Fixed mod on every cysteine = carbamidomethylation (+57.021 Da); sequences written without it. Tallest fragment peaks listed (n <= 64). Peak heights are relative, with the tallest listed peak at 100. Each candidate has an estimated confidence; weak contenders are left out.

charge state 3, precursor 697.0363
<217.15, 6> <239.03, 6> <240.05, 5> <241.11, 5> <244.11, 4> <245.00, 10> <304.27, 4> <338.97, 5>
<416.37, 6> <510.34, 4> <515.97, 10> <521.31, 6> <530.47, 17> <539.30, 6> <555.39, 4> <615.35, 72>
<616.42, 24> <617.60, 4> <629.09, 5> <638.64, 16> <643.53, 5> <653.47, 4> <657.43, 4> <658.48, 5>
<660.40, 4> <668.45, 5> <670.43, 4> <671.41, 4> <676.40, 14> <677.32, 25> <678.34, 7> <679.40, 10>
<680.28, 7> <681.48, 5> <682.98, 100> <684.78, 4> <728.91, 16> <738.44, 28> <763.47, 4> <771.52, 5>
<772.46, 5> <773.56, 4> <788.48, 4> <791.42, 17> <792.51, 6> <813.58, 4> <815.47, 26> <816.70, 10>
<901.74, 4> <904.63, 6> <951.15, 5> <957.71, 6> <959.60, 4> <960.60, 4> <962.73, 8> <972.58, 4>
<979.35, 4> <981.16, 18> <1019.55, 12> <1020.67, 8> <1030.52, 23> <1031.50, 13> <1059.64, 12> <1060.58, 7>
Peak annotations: 539.30: y4, 676.40: y5 +H, 791.42: y6 +D, 904.63: y7 +I, 1019.55: y8 +D, 638.64: y11 2+ +GSI, 959.60: y17 2+, 813.58: b7, 957.71: b9 +GS, 521.31: y4-H2O, 792.51: y6 13C, 1020.67: y8 13C
Possible identities:
* K(carb)ASEKLLGSIDIDHTQYK, uncertain
* KASEK(carb)LLGSIDIDHTQYK, outside chance
* (carb)-KASEKLLGSIDIDHTQYK, outside chance
Precursor neutral mass: 2088.087 Da

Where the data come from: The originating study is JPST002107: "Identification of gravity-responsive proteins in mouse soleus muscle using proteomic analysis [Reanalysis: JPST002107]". Origin (species): Mus musculus. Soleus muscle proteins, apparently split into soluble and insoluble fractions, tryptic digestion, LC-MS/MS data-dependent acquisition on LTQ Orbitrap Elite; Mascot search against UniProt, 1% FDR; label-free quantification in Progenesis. The protease used was trypsin. Recorded with CID fragmentation (instrument: LTQ Orbitrap Elite). Fragment tolerance: 0.5 m/z.